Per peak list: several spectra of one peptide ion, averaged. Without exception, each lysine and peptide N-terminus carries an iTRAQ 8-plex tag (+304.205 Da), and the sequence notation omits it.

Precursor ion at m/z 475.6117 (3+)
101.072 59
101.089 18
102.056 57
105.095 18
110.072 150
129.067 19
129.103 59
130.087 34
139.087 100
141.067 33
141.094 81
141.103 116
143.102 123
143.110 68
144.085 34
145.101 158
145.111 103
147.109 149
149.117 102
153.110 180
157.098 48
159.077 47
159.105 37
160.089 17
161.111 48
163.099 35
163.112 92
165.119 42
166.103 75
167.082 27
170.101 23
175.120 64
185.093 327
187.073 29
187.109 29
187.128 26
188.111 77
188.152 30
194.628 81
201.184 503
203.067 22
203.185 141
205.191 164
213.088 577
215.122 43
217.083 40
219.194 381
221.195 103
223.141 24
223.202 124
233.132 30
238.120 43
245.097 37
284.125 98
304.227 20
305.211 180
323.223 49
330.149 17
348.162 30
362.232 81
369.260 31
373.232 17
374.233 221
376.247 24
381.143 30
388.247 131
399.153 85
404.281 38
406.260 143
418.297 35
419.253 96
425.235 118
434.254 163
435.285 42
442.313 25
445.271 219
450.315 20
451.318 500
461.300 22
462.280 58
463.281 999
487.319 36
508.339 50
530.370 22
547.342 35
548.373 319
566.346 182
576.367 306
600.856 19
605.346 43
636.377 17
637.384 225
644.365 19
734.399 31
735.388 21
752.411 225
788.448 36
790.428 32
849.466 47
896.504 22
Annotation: 451.318 y1 +K, 566.346 y2 +D, 637.384 y3 +A, 752.411 y4 +D, 849.466 y5 +P, 425.235 y5^2, 406.260 b1 +T, 463.281 b2 +G, 576.367 b3 +I, 788.448 b5 +PD, 734.399 y4-H2O, 735.388 y4-NH3, 445.271 b2-H2O, 435.285 a2, 548.373 a3, 284.125 internal PDA, 399.153 internal PDAD, 305.211 whole tag
Interpretation: TGIPDADK [0.99]
Formula: C48[13C]14H105N15[15N]2O20
Theoretical neutral mass: 1423.8132 Da
Explained intensity: 37%
Bonds covered: 7 of 7
Protein match: Potassium binding protein Kbp (kbp, P0ADE6)
Location: 38-45

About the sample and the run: Organism of origin: Escherichia coli. Fragmentation by HCD.